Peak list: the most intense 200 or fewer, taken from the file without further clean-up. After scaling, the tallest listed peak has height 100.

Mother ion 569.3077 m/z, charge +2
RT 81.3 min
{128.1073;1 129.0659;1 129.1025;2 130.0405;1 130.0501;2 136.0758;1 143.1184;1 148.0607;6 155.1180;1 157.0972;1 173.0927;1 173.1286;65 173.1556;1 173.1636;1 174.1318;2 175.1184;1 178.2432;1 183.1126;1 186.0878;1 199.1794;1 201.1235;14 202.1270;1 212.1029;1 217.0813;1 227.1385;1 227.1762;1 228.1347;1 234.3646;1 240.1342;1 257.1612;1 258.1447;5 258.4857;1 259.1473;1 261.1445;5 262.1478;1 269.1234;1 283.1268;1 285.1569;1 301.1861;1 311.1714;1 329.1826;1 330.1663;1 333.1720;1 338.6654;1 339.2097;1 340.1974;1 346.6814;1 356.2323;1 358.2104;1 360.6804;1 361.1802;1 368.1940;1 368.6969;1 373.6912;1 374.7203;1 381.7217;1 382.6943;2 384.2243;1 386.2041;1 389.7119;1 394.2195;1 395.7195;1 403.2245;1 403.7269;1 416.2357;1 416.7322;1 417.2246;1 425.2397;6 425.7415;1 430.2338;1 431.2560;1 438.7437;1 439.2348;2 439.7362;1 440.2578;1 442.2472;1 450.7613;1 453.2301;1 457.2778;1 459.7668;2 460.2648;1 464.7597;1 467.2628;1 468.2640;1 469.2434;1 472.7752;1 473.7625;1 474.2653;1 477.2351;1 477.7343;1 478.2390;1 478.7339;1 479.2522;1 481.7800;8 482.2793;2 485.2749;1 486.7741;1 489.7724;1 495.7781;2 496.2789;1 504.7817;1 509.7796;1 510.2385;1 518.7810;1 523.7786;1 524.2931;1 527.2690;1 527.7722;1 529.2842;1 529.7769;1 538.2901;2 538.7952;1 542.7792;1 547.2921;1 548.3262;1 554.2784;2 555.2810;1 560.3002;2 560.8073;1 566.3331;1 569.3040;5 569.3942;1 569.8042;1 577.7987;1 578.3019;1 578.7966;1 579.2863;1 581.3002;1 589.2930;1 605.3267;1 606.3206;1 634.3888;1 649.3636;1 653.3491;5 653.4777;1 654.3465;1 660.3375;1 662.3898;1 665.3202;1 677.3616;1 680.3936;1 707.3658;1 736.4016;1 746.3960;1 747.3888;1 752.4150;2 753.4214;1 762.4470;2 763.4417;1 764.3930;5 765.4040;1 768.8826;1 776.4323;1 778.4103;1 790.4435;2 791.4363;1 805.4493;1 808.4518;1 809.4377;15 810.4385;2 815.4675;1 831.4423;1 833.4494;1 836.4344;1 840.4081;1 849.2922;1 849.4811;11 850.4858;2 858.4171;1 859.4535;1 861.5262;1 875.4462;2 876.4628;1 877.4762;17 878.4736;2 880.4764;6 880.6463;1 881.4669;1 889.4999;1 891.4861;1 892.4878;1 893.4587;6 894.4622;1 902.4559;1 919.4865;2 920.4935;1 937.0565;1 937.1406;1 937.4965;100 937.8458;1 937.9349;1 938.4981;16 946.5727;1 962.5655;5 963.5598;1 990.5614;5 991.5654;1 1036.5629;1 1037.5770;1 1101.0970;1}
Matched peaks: none
Putative IDs: no confident match
Precursor neutral mass: 1136.601 Da

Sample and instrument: Sampled organism(s): Moorella thermoacetica ATCC 39073. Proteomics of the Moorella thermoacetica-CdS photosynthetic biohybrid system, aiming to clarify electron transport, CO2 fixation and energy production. Experimental condition: strain: ATCC 39073. Peptides were produced with trypsin as the protease. Fragmentation by HCD; spectra measured on Orbitrap Fusion Lumos.